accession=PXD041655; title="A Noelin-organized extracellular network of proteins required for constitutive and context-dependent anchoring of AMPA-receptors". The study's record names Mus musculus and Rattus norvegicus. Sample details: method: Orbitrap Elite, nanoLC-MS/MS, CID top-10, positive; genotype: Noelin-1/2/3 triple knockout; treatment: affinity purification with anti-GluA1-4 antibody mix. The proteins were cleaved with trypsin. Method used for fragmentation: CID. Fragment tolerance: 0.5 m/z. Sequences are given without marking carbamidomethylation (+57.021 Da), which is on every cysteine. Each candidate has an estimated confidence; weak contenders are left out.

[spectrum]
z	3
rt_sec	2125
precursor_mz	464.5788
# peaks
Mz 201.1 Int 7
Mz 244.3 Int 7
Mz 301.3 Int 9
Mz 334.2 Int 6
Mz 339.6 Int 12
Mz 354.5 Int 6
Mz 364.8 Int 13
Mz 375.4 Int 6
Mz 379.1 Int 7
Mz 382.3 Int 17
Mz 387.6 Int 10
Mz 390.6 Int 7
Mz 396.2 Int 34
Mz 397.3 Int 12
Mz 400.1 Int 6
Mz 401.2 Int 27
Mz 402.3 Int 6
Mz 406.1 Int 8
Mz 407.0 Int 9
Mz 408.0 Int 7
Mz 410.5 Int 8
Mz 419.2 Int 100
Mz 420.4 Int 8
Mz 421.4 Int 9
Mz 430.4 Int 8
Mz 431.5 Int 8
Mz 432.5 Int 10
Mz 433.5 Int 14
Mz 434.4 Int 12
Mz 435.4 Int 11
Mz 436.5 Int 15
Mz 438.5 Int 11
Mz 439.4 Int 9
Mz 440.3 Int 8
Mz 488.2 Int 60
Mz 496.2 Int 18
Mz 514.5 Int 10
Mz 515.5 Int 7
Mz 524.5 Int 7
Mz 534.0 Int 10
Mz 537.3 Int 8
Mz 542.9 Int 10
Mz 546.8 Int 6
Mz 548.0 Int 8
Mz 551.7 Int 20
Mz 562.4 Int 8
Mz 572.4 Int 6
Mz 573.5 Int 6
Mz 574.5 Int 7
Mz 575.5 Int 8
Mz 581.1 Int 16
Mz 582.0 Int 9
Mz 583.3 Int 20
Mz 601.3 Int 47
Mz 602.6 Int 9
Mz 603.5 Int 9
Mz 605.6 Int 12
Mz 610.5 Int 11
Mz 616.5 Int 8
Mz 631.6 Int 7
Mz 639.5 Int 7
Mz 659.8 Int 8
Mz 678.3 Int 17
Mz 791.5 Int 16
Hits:
#1 LHSQDPLLSPER 99%
Molecular formula: C60H98N18O20
Calculated mass: 1390.7205 Da
Error: -4.2 ppm
Explained intensity: 35%
Neutral mass: 1390.715 Da
Order not fixed by the main ion series: L1-D5, P10-R12
Peaks accounted for: 201.1 [y3 2+]; 301.3 [y5 2+]; 339.6 [b6 2+]; 396.2 [b7 2+]; 401.2 [y3]; 402.3 [y3 13C]; 406.1 [y7 2+]; 488.2 [y4]; 496.2 [b9 2+]; 581.1 [b5]; 583.3 [y5-H2O]; 601.3 [y5]; 678.3 [b6]; 791.5 [b7]